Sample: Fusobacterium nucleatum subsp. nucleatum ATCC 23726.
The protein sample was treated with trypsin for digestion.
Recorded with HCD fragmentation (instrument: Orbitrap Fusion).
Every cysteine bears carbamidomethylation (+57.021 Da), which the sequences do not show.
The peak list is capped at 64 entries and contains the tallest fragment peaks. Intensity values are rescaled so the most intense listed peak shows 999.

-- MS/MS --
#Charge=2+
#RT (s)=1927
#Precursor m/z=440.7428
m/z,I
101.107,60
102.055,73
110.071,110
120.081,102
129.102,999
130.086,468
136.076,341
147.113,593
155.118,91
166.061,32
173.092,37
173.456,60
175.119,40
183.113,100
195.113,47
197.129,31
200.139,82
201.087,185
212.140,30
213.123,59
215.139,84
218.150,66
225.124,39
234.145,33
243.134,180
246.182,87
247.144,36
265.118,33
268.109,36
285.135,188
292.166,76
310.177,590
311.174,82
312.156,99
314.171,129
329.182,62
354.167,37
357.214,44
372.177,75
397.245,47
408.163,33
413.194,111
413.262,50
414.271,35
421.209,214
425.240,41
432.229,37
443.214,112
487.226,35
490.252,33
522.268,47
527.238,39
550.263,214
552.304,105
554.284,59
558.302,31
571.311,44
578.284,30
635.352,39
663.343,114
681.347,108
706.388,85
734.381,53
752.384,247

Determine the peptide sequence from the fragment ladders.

The precursor ion (m/z 440.7428, charge 2+) has a neutral mass of 879.471 Da.

With water plus a proton (19.018) as the starting point, the y ladder from the C-terminus reads:
y1 147.113: +128.095 = K
y2 310.177: +163.064 = Y
y4 552.304: +242.127 = maybe E + L/I, or K + N; order not shown
y5 681.347: +129.043 = E
y6 752.384: +71.037 = A
From: last y ion; to: whole peptide (MH+); difference: 128.09 = K

b series, reading in from the N-terminus, initial value a proton (1.007):
b2 200.139: +199.132 = maybe A + K; order not shown
b3 329.182: +129.043 = E
b5 571.311: +242.129 = maybe E + L/I, or K + N; order not shown
What remains between the final b ion and the whole peptide (MH+, less water)? 291.16 = maybe K + Y; order not shown

Sequence with mass gaps: KAE(242.129 Da)YK.

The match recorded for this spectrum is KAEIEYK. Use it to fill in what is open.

Gap 242.129 -> IE (242.127)
Its calculated mass is 879.470 Da, and the precursor gives 879.471.

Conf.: 99%
Fragment assignments: 101.107 a1, 102.055 Imm-E, 129.102 y1-H2O, 130.086 y1-NH3, 136.076 Imm-Y, 147.113 y1, 173.092 internal-AE-CO, 183.113 b2-NH3, 200.139 b2, 201.087 internal-AE, 213.123 b4-NH3++, 215.139 internal-EI-CO, 225.124 internal-EI-H2O, 243.134 internal-EI, 292.166 y2-H2O, 310.177 y2, 311.174 b3-H2O, 312.156 b3-NH3, 314.171 internal-AEI, 329.182 b3, 354.167 internal-EIE-H2O, 372.177 internal-EIE, 421.209 y3-H2O, 425.240 b4-NH3, 432.229 prec-NH3++, 443.214 internal-AEIE, 552.304 y4, 554.284 b5-NH3, 571.311 b5, 681.347 y5, 752.384 y6